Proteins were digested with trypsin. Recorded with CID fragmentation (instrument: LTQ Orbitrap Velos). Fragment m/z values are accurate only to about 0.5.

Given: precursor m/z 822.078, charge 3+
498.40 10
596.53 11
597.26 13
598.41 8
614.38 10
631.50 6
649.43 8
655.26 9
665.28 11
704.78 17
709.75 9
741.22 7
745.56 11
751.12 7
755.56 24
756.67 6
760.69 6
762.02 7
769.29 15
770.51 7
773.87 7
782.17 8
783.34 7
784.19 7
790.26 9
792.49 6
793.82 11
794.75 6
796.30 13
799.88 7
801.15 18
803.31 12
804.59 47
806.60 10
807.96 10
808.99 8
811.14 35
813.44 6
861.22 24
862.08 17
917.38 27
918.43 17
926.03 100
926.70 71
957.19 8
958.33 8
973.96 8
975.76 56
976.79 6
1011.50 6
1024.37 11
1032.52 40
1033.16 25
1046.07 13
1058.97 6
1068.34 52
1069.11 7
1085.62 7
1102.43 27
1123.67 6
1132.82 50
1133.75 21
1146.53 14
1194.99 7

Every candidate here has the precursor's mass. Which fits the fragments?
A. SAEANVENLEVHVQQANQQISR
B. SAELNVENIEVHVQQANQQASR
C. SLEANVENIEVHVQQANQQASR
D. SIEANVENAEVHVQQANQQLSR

D fits best.

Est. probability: 99%
Identified fragments: b(6)-NH3+ 597.26; b(6)+ 614.38; y(5)+ 631.50; y(11)++ 655.26; y(12)++ 704.78; y(6)+ 745.56; y(20)+++ 755.56; y(13)++ 769.29; y(14)++ 804.59; y(16)++ 926.03; y(17)++ 975.76; y(18)++ 1032.52; y(19)++ 1068.34; b(20)++ 1102.43; y(20)++ 1132.82